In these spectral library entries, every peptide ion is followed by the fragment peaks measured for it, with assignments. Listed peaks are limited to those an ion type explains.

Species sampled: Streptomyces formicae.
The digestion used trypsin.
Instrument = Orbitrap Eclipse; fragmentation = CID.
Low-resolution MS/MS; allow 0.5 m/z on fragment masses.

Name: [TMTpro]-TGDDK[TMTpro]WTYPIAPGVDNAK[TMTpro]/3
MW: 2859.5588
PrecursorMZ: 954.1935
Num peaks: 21
451.32 10 y1
502.80 21 y7²⁺
636.38 21 y3
693.27 21 b4
706.84 19 b7²⁺
751.35 17 y4
779.42 17 b8-H2O²⁺
788.90 68 b8²⁺
893.42 42 b10²⁺
929.47 100 b11²⁺
1004.56 94 y7
1005.56 59 y7 isotope
1056.00 11 b14²⁺
1075.57 30 y8
1076.62 24 y8 isotope
1084.96 23 y14²⁺
1113.53 12 b15²⁺
1285.67 49 y10
1286.69 43 y10 isotope
1575.82 14 b8
1576.82 14 b8 isotope
Assignment confidence: 99%

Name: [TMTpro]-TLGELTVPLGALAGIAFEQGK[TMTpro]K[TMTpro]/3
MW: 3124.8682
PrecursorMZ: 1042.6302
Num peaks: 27
451.36 26 y1
452.35 10 y1 isotope
705.41 18 b4
708.56 15 y7²⁺
793.46 17 y9²⁺
818.50 17 b5
829.01 10 y10²⁺
901.54 12 b6-H2O
919.45 16 b6
940.62 20 y3
1000.65 69 b7-H2O
1001.59 19 b7-H2O isotope
1018.64 100 b7
1019.58 25 b7 isotope
1055.08 18 y15²⁺
1068.73 15 y4
1197.73 24 y5
1304.26 12 y20²⁺
1338.24 21 b21²⁺
1344.79 33 y6
1345.79 13 y6 isotope
1360.83 14 y21²⁺
1415.85 47 y7
1416.84 21 y7 isotope
1585.93 26 y9
1586.92 12 y9 isotope
1656.96 15 y10
Assignment confidence: 99%

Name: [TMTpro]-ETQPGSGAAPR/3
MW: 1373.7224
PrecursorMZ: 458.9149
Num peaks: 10
272.12 26 y2
356.67 100 y8²⁺
409.18 15 b5²⁺
414.16 12 y4
420.57 10 y9²⁺
471.21 18 y5 or y10²⁺
645.37 28 b3-H2O
663.35 67 b3
664.32 17 b3 isotope
712.32 24 y8
Assignment confidence: 99%

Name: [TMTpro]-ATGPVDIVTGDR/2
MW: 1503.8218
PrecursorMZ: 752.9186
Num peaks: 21
376.21 20 b1
431.18 6 y4-NH3
477.22 14 b2
534.26 9 b3
547.34 4 y5
660.37 100 y6
661.43 11 y6 isotope
730.40 9 b5
743.91 33 precursor-H2O²⁺
775.48 5 y7
845.48 99 b6
846.47 7 b6 isotope
958.55 13 b7
971.47 10 y9
1028.51 22 y10
1029.40 8 y10 isotope
1057.58 23 b8
1129.55 53 y11
1130.54 10 y11 isotope
1330.67 47 b11
1331.66 6 b11 isotope
Assignment confidence: 99%

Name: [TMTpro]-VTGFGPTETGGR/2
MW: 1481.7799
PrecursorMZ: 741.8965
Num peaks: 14
376.28 17 a1
390.19 26 y4
404.25 39 b1
505.28 17 b2
562.37 13 b3
709.41 25 b4
732.85 44 precursor-H2O²⁺
766.42 12 b5
774.34 16 y8
921.47 8 y9
978.38 31 y10
1079.48 100 y11
1080.52 17 y11 isotope
1093.53 33 b8
Assignment confidence: 99%